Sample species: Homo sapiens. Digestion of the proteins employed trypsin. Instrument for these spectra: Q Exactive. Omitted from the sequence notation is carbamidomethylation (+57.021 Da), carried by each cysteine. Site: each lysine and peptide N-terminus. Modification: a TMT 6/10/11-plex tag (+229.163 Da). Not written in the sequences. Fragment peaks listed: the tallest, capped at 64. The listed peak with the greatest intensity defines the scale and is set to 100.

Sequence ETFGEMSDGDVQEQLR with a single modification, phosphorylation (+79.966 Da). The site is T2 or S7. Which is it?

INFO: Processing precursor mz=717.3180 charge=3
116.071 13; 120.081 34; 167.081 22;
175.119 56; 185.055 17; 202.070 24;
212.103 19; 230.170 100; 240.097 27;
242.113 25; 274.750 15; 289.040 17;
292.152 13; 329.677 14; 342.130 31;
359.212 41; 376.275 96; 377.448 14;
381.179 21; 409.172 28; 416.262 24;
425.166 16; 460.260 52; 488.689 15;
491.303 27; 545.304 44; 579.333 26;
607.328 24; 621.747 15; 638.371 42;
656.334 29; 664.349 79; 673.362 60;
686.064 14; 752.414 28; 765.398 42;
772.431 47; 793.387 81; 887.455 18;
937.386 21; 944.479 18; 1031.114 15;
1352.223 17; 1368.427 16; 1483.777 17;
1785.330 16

ETFGEMS(ph)DGDVQEQLR, with S7 as the site. S7 fits b2 at 460.260, b4 at 664.349 and b5 at 793.387; the alternative, T2, fails to.

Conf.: 99%
Peak assignments: immonium F 120.08; y1 175.12; whole tag 230.17; b1 359.21; y3 416.26; b2 460.26; y4 545.30; a3 579.33; b3 607.33; y5-NH3 656.33; b4 664.35; y5 673.36; a5 765.40; y6 772.43; b5 793.39; y7 887.46; y8 944.48